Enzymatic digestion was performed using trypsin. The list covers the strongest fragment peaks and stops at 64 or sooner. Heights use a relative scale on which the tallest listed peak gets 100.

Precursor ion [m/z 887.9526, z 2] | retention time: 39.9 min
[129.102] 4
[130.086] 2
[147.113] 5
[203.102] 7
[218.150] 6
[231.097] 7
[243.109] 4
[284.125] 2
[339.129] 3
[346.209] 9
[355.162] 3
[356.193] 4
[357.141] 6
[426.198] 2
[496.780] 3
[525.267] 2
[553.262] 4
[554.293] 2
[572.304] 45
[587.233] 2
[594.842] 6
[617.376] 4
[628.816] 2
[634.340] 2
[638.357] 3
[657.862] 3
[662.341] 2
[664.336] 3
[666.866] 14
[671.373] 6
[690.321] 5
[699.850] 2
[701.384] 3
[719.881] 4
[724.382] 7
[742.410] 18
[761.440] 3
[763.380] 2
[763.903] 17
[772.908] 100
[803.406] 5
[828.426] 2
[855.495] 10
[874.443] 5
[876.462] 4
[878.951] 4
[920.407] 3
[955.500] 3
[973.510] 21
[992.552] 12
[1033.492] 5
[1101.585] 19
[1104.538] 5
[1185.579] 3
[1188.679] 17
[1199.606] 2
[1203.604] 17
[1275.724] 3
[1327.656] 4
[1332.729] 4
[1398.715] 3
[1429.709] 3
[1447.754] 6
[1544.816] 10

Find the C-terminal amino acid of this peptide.
K, lysine.

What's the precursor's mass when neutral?
Computed: 1773.891 Da. Method: (m/z − 1.00728) × 2.

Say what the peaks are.
147.113 -> y1, 218.150 -> y2, 346.209 -> y4, 572.304 -> y6, 671.373 -> y7, 742.410 -> y8, 855.495 -> y9, 992.552 -> y10, 496.780 -> y10^2, 1188.679 -> y12, 594.842 -> y12^2, 638.357 -> y13^2, 1332.729 -> y14, 666.866 -> y14^2, 1447.754 -> y15, 724.382 -> y15^2, 1544.816 -> y16, 772.908 -> y16^2, 231.097 -> b2, 587.233 -> b6, 920.407 -> b9, 1033.492 -> b10, 1104.538 -> b11, 1203.604 -> b12, 1429.709 -> b14, 129.102 -> y1-H2O, 130.086 -> y1-NH3, 554.293 -> y6-H2O, 657.862 -> y14-H2O^2, 763.903 -> y16-H2O^2, 828.426 -> y17-H2O^2, 1185.579 -> b12-H2O, 203.102 -> a2, 878.951 -> parent-H2O^2, 284.125 -> int PEG, 355.162 -> int PEGA, 357.141 -> int PN(+0.98)GS, 426.198 -> int PEGAA, 553.262 -> int PN(+0.98)GSPV, 617.376 -> int PVHIAV

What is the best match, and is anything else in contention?
TEPN(+0.98)GSPVHIAVPEGAAK (confidence 99%)

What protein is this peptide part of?
Leukotriene A(4) hydrolase (SMACR_06601, A0A8S9A0U2), residues 137 to 154.

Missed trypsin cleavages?
None.